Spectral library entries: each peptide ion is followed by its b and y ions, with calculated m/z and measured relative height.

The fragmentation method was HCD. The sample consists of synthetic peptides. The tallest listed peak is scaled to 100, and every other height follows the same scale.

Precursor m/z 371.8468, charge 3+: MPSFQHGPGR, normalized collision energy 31
165.100 5 y3++
175.119 12 y1+
232.140 4 y2+
262.140 26 y5++
326.170 5 y6++
329.193 31 y3+
386.215 100 y4+
399.704 11 y7++
443.220 36 y8++
470.211 1 b9++
491.746 18 y9++
523.274 72 y5+
651.332 27 y6+
798.401 16 y7+
885.433 22 y8+

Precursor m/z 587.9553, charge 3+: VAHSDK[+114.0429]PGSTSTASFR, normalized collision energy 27
171.113 12 b2+
175.119 6 y1+
308.172 30 b3+
376.688 19 b6++
409.219 17 y3+
425.214 15 b7++
453.725 29 b8++
480.257 35 y4+
497.241 47 b9++
505.749 63 y10++
510.231 12 b5+
547.765 23 b10++
581.304 65 y5+
668.336 100 y6+
727.847 18 y13++
752.369 52 b6+
769.384 59 y7+
796.377 19 y14++
856.416 34 y8+
913.437 36 y9+
993.475 12 b9+
1010.490 44 y10+

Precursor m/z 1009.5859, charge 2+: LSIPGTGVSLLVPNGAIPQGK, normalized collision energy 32
201.123 4 b2+
204.134 6 y2+
314.207 2 b3+
332.193 2 y3+
429.246 100 y4+
542.330 7 y5+
670.388 4 y7+
725.419 16 b8+
784.431 1 y8+
852.986 13 y18++
881.484 64 y9+
909.528 3 y19++
980.552 14 y10+
1093.636 9 y11+
1206.720 4 y12+
1293.753 10 y13+
1392.821 1 y14+
1449.842 3 y15+
1704.964 3 y18+

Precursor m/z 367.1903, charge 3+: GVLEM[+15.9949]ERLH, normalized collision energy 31
156.077 100 y1+
157.097 28 b2+
269.161 12 y2+
351.174 22 y5++
415.695 16 y6++
425.262 19 y3+
472.237 12 y7++
554.305 30 y4+
675.302 19 b6+
701.340 48 y5+
830.383 21 y6+

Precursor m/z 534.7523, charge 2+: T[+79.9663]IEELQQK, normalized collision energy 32
147.113 6 y1+
275.171 12 y2+
295.105 2 b2+
403.230 10 y3+
444.245 7 y7++
516.314 19 y4+
645.357 37 y5+
774.399 100 y6+
887.483 36 y7+

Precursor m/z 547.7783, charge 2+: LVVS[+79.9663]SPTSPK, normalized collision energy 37
147.113 38 y1+
213.160 100 b2+
244.166 90 y2+
265.153 9 y5++
312.228 2 b3+
331.198 38 y3+
432.245 8 y4+
479.227 2 b4+
491.236 2 y9++
529.298 62 y5+
616.330 30 y6+
783.328 19 y7+

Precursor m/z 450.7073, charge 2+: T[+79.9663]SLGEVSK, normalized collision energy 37
147.113 23 y1+
234.145 57 y2+
316.684 2 y6++
333.213 29 y3+
360.200 2 y7++
462.256 6 y4+
519.277 100 y5+
632.361 26 y6+
719.393 34 y7+

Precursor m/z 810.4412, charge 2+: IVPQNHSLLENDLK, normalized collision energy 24
213.160 2 b2+
260.197 3 y2+
704.365 100 y12++
753.899 3 y13++
931.509 1 y8+
1068.568 1 y9+
1182.611 1 y10+
1360.686 2 b12+
1407.723 4 y12+

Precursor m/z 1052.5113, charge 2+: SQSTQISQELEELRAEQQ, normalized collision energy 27
147.076 8 y1+
216.098 36 b2+
275.135 18 y2+
303.130 13 b3+
404.178 10 y3+
475.215 9 y4+
532.236 26 b5+
558.288 2 y9++
631.316 50 y5+
645.320 35 b6+
732.352 6 b7+
744.400 24 y6+
815.408 1 b14++
850.926 4 y14++
860.411 4 b8+
873.442 30 y7+
901.450 3 y15++
915.447 2 b16++
944.966 4 y16++
979.477 6 b17++
989.453 9 b9+
1002.485 31 y8+
1102.537 5 b10+
1115.569 30 y9+
1231.580 4 b11+
1244.612 29 y10+
1360.623 4 b12+
1372.670 21 y11+
1459.702 100 y12+
1473.707 3 b13+
1572.786 33 y13+
1629.808 9 b14+
1700.845 15 y14+
1801.893 5 y15+
1829.888 12 b16+
1888.925 6 y16+

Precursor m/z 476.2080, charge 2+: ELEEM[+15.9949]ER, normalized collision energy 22
175.119 13 y1+
243.134 15 b2+
304.162 22 y2+
355.145 28 y5++
372.177 2 b3+
411.687 6 y6++
451.197 38 y3+
580.240 62 y4+
648.255 100 b5+
709.282 51 y5+
822.366 1 y6+

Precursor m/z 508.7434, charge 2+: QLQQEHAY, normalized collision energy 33
182.081 54 y1+
242.150 35 b2+
253.118 39 y2+
370.208 15 b3+
382.688 2 b6++
388.172 4 y6++
390.177 100 y3+
418.206 26 b7++
519.220 50 y4+
647.278 52 y5+
775.337 46 y6+
835.406 2 b7+
888.421 15 y7+